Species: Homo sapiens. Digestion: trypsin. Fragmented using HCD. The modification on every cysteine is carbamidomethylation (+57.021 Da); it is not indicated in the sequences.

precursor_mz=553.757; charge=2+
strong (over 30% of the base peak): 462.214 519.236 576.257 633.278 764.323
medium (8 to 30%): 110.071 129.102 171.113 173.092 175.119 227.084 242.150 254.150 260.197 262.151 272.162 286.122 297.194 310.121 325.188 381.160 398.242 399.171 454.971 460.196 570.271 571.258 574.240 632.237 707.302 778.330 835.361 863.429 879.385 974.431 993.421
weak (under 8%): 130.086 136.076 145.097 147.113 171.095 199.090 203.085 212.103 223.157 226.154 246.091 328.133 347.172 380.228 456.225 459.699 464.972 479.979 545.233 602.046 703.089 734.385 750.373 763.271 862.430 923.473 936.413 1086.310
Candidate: LGTAMNPCSR
Assignment confidence: 99%
Chemical formula: C43H75N15O15S2 | Calculated monoisotopic mass: 1105.5008 Da | Protein: Agouti-related protein (AGRP, O00253) | Protein positions: 122-131 | Protein's organism: Homo sapiens | Observed mass: 1105.499 Da | Residues whose order the peaks leave open: P7-C8
Peak assignments: y1 = 175.12 | y2 = 262.15 | y4 = 519.24 | y5 = 633.28 | y6 = 764.32 | y7 = 835.36 | y8 = 936.41 | y9 = 993.42 | b2 = 171.11 | b3 = 272.16 | y8-H2O^2 = 459.70 | y8-NH3^2 = 460.20 | b3-H2O = 254.15 | b4-H2O = 325.19 | b5-H2O = 456.23 | b6-H2O = 570.27 | b6-NH3 = 571.26 | int. TA-CO = 145.10 | int. TA = 173.09 | int. AM = 203.09 | int. NP = 212.10 | int. MN = 246.09